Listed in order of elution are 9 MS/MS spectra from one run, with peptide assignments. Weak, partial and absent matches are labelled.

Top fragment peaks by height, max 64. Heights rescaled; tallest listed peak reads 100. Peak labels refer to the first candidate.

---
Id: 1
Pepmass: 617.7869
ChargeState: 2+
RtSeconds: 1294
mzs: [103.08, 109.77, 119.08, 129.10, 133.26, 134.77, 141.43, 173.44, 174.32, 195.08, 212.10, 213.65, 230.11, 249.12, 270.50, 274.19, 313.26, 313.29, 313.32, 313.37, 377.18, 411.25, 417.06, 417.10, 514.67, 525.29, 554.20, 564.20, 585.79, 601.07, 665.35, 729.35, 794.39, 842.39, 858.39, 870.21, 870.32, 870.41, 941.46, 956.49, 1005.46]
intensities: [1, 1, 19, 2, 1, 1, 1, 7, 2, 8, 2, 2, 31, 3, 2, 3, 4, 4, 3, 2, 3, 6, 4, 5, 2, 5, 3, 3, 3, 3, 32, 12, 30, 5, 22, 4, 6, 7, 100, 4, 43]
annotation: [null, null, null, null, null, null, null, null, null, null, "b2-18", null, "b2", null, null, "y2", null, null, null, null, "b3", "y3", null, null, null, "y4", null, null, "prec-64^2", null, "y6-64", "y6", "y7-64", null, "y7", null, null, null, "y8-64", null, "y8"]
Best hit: TQFEGM(ox)NHRV
Est. probability: 0.99
Formula: C51H79N17O17S; Monoisotopic mass: 1233.5561 Da; Explained intensity: 73%; Protein: Nesprin-2 (SYNE2, Q8WXH0); Organism: Homo sapiens; Order not shown by the fragments: T1-Q2, G5-M6, R9-V10

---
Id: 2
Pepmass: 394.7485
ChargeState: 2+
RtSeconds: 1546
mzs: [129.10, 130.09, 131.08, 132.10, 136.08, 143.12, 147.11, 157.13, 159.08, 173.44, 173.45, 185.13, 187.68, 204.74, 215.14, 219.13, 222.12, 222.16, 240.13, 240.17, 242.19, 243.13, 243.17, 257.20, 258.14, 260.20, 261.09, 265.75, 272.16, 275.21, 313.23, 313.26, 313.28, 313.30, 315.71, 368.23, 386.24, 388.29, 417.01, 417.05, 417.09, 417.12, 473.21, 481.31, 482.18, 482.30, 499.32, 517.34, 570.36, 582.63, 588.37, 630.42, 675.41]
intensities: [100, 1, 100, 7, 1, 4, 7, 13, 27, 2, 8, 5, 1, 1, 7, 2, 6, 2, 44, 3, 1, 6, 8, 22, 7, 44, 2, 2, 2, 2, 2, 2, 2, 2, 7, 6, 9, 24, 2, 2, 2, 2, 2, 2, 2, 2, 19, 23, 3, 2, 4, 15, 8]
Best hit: none found

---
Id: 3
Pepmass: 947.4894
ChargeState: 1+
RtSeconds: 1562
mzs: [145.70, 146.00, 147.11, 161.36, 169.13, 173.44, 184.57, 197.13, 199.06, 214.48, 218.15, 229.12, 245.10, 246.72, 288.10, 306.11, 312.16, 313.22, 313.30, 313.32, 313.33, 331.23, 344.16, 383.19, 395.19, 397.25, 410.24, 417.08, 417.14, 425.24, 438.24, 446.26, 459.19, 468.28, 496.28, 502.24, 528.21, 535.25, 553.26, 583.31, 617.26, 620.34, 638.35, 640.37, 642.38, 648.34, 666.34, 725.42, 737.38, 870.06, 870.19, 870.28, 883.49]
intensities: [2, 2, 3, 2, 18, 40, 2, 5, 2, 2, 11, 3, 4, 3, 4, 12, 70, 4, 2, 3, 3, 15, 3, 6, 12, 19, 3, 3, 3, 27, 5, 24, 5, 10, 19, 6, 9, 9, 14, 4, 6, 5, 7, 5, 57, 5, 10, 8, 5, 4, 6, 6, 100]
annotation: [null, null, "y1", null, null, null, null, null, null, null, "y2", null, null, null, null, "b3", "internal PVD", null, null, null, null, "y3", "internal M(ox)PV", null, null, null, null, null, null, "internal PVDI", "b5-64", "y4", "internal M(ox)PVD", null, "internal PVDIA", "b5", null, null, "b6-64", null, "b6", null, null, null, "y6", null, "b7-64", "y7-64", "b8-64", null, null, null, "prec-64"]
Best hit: ASM(ox)PVDIAK
Est. probability: 0.99
Formula: C40H70N10O14S; Monoisotopic mass: 946.4794 Da; Explained intensity: 65%; Protein: Mitochondrial 2-oxoglutarate/malate carrier protein (SLC25A11, Q02978); Organism: Homo sapiens; Order not shown by the fragments: A1-M3, P4-V5

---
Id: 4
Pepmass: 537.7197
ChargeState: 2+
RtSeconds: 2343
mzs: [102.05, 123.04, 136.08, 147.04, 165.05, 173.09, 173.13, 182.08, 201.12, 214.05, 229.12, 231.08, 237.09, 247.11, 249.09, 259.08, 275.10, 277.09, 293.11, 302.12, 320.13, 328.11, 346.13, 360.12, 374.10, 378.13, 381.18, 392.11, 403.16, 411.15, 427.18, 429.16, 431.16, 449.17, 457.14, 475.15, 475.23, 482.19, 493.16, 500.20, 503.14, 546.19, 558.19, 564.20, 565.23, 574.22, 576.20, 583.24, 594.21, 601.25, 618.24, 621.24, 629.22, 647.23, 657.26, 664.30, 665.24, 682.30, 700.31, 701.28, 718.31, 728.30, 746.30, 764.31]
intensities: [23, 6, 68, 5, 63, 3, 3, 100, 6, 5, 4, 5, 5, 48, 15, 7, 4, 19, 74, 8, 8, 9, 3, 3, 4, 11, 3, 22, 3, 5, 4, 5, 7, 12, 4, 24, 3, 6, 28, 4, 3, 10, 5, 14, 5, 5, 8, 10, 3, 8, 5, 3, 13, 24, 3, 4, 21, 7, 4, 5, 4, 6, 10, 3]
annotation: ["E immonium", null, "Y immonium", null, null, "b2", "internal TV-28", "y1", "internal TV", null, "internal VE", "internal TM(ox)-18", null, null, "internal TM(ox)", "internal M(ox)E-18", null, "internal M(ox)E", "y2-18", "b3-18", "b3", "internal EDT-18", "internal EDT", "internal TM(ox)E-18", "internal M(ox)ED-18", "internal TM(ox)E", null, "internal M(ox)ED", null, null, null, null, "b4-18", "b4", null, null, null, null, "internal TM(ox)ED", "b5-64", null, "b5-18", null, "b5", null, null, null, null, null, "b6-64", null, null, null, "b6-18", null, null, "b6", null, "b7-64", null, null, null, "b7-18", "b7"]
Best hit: ATM(ox)EDTVEY
Est. probability: 0.99
Formula: C44H67N9O20S; Monoisotopic mass: 1073.4223 Da; Explained intensity: 65%; Protein: Protein ecdysoneless homolog (ECD, O95905); Organism: Homo sapiens; Order not shown by the fragments: A1-T2

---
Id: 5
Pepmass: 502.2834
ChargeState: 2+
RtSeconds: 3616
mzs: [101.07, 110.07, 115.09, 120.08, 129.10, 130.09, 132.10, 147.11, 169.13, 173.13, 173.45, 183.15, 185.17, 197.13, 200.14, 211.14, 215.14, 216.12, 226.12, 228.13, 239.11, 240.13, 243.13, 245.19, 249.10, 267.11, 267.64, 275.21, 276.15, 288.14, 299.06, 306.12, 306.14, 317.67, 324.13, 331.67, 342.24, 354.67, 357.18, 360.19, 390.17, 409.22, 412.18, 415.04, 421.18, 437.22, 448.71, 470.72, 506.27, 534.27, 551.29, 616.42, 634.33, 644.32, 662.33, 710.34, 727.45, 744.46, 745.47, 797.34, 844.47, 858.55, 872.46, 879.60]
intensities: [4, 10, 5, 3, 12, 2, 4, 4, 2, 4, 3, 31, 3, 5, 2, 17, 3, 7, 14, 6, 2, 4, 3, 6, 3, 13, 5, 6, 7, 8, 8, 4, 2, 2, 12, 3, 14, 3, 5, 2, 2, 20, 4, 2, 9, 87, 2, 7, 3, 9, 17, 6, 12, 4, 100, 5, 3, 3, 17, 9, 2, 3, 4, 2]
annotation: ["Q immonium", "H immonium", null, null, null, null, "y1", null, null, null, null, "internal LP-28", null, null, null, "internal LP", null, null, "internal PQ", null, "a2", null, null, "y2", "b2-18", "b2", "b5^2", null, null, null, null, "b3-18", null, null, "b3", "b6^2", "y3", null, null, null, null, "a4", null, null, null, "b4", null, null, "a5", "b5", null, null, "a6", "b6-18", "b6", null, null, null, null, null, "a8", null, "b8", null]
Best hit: HEGLPQPLI
Est. probability: 0.99
Formula: C46H74N12O13; Monoisotopic mass: 1002.5498 Da; Explained intensity: 66%; Protein: HLA class I histocompatibility antigen, alpha chain F (HLA-F, P30511); Organism: Homo sapiens; Order not shown by the fragments: H1-E2

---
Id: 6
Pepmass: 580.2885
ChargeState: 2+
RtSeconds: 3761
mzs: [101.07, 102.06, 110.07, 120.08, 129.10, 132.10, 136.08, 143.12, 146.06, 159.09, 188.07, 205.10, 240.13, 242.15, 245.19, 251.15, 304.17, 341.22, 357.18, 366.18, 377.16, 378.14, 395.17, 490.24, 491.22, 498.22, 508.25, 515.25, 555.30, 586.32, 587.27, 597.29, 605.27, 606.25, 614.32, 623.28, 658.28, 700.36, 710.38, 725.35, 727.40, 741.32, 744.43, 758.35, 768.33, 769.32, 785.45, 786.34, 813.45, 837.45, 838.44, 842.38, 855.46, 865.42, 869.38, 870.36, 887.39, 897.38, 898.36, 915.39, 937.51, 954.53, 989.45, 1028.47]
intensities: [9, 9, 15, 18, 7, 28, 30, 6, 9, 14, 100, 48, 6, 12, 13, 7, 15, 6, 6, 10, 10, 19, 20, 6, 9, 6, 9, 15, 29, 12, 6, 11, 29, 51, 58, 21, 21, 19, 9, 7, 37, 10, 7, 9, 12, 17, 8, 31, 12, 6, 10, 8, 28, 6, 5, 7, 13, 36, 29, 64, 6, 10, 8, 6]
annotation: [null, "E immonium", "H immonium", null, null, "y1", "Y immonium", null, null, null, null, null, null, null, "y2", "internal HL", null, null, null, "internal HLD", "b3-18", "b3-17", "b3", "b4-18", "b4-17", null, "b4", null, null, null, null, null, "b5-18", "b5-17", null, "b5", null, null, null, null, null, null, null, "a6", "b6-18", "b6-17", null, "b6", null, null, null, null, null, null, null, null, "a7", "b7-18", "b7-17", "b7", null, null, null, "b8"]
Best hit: QEHLDYEII
Est. probability: 0.98
Formula: C52H78N12O18; Monoisotopic mass: 1158.5557 Da; Explained intensity: 45%; Protein: RNA cytidine acetyltransferase (NAT10, Q9H0A0); Organism: Homo sapiens; Order not shown by the fragments: Q1-H3
Further peaks fit a co-eluting peptide: KEEQVIQVW, 2+, precursor 579.81. Ions: 205.10 (y1); 304.17 (y2); 515.25 (b4); 614.32 (b5); 727.40 (b6); 855.46 (b7); 954.53 (b8)

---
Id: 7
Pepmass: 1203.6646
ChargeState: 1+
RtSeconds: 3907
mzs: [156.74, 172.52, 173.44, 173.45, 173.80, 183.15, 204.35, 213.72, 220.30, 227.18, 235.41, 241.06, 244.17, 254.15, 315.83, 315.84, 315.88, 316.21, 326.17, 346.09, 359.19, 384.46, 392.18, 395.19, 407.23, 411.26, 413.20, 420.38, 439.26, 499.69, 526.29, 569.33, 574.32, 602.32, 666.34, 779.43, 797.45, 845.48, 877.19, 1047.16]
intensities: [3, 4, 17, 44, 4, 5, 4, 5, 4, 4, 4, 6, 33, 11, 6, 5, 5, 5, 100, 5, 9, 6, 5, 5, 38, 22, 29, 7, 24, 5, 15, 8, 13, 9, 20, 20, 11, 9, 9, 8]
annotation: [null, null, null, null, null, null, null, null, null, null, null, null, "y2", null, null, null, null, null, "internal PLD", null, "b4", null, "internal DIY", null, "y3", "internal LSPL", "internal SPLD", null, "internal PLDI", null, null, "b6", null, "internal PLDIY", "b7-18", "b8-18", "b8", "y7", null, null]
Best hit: GTLSPLDIYPK
Est. probability: 0.90
Formula: C56H90N12O17; Monoisotopic mass: 1202.6547 Da; Explained intensity: 62%; Protein: General transcription and DNA repair factor IIH helicase subunit XPD (ERCC2, P18074); Organism: Homo sapiens; Order not shown by the fragments: G1-S4, P5-L6, D7-I8, P10-K11

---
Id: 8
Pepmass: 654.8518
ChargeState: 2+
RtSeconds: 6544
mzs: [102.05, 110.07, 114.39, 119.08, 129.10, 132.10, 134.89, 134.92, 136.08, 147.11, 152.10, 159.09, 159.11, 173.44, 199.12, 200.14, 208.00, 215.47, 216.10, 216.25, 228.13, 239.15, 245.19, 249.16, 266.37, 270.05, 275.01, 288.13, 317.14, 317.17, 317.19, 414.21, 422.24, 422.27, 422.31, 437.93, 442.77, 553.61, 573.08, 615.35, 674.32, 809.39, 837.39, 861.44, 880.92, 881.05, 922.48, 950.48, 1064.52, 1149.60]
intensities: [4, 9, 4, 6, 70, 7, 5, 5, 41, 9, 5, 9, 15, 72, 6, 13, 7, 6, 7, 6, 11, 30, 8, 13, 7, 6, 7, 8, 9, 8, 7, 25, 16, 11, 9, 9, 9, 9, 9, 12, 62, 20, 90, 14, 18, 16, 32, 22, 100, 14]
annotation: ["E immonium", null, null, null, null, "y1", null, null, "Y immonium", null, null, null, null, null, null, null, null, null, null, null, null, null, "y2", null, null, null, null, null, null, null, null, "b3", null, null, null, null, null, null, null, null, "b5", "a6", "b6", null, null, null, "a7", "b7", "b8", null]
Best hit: REQPYYLNLI
Est. probability: 0.95
Formula: C61H93N15O17; Monoisotopic mass: 1307.6874 Da; Explained intensity: 45%; Protein: Farnesyl pyrophosphate synthase (FDPS, P14324); Organism: Homo sapiens; Order not shown by the fragments: R1-Q3, P4-Y5

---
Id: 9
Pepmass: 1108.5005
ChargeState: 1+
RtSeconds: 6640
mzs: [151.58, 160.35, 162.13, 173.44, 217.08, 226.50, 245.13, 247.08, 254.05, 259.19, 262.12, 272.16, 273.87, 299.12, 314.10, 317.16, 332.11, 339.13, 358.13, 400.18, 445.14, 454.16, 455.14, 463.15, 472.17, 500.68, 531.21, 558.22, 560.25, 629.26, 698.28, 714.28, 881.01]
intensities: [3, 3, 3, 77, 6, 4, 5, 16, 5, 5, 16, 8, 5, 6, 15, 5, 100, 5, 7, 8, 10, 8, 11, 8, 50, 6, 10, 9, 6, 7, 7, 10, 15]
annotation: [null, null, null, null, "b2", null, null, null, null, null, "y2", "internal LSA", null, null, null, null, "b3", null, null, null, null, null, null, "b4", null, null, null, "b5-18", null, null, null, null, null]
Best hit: SEDMLSALGW
Est. probability: 0.90
Formula: C48H73N11O17S; Monoisotopic mass: 1107.4907 Da; Explained intensity: 32%; Protein: CLOCK-interacting pacemaker (CIPC, Q9C0C6); Organism: Homo sapiens; Order not shown by the fragments: S1-E2, L5-L8, G9-W10

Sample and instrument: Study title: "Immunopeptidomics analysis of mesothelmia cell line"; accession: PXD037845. The sample analysed here came from Homo sapiens. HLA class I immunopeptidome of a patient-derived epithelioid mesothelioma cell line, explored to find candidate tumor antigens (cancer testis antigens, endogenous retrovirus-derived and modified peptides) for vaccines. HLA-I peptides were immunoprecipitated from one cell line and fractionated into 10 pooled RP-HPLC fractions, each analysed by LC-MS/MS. The peptides under study were measured in the absence of a protease digestion step. The peptides were measured on Orbitrap Fusion.